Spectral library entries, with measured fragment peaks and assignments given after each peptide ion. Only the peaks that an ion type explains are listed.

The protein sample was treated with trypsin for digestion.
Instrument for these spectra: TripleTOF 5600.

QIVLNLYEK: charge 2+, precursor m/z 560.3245
214.158	229	a2
258.149	153	y2-H2O
276.158	153	y2
439.218	154	y3
551.320	999	p-H2O++
649.331	153	y5-NH3
666.356	381	y5
779.427	306	y6
878.508	618	y7
ID confidence: confident, 99%

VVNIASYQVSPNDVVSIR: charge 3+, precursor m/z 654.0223
136.077	142	immonium Y
171.147	283	a2
175.121	177	y1
199.147	177	b2
313.187	212	b3
327.128	212	internal PND
375.230	248	y3
426.272	249	b4
450.249	460	y8++
474.303	490	y4
493.772	283	y9++
497.302	283	b5
573.373	444	y5
584.340	178	b6
688.406	284	y6
729.399	257	b7-H2O
747.410	161	b7
802.440	213	y7
875.465	319	b8
881.460	354	y16++
899.483	999	y8
968.507	142	y9-H2O
974.539	354	b9
986.510	890	y9
1061.550	339	b10
1085.593	248	y10
1213.653	293	y11
ID confidence: confident, 99%

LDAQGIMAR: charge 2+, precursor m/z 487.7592
175.122	269	y1
201.126	108	a2
229.124	484	b2
300.157	108	b3
360.164	176	y3-NH3
377.204	378	y3
490.285	108	y4
547.308	999	y5
658.328	108	y6-NH3
675.371	553	y6
711.370	176	b7-H2O
746.390	436	y7
861.442	269	y8
ID confidence: confident, 99%

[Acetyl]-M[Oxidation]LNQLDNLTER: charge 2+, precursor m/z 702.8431
190.053	247	b1
356.194	164	internal LNQ
405.212	288	y3
545.241	206	b4
608.319	228	y10++
632.344	258	y5
658.321	123	b5
694.331	123	p-NH3++
747.358	335	y6
860.460	457	y7
988.520	217	y8
1085.510	124	y9-NH3
1102.549	164	y9
1198.599	123	y10-NH3
1215.613	258	y10
1404.673	999	p
ID confidence: confident, 99%

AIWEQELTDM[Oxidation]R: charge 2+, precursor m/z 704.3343
159.090	155	immonium W
258.157	214	y2-CH4SO
316.131	155	internal WE
322.149	129	y2
371.214	182	b3
437.188	233	y3
474.234	104	y4-CH4SO
500.235	104	internal EQEL
520.222	78	y4-H2O
538.227	285	y4
587.315	78	y5-CH4SO
603.763	130	y9-NH3++
651.311	212	y5
695.328	181	p-H2O++
780.357	181	y6
908.424	207	y7
971.494	110	b8
1037.448	137	y8
1223.542	466	y9
1407.669	999	p
ID confidence: confident, 99%